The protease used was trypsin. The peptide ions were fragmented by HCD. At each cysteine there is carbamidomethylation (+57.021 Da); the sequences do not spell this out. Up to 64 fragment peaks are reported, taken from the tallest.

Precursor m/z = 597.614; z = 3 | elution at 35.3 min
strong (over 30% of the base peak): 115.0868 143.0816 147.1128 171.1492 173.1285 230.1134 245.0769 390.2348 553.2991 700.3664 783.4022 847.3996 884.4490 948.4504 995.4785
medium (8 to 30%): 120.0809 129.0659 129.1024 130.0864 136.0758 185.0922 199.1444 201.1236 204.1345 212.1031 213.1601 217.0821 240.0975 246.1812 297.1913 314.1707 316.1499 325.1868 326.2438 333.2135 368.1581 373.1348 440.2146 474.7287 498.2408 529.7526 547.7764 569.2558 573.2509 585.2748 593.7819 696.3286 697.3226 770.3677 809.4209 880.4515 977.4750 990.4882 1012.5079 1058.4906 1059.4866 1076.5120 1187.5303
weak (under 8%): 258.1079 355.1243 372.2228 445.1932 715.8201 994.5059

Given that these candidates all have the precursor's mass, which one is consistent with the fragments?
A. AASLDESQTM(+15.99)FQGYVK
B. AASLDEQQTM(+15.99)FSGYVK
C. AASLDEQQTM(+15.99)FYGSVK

Select C (AASLDEQQTM(+15.99)FYGSVK).

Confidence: very strong, 99%
Assigned peaks:
y6: 700.3664
int SL-CO: 173.1285
y4: 390.2348
y5: 553.2991
b2: 143.0816
a2: 115.0868
y8: 948.4504
y7: 847.3996
y8-CH4SO: 884.4490
b3: 230.1134
y1: 147.1128
y7-CH4SO: 783.4022
int DE: 245.0769
b3-H2O: 212.1031
int SLD: 316.1499
int SL: 201.1236
y1-H2O: 129.1024
int EQ-H2O: 240.0975
imm F: 120.0809
y2: 246.1812
y9: 1076.5120
imm Y: 136.0758
y9-NH3: 1059.4866
y10-H2O²⁺: 593.7819
int DEQ: 373.1348
b4-H2O: 325.1868
int DE-CO: 217.0821
y1-NH3: 130.0864
y3: 333.2135
b5-H2O: 440.2146
y9-CH4SO: 1012.5079
y9-H2O²⁺: 529.7526
int FYG: 368.1581
y10-NH3: 1187.5303
y8²⁺: 474.7287
b6-H2O: 569.2558
y9-H2O: 1058.4906
int SLDE: 445.1932
y12-H2O²⁺: 715.8201
y4-H2O: 372.2228
int EQ: 258.1079
int DEQ-H2O: 355.1243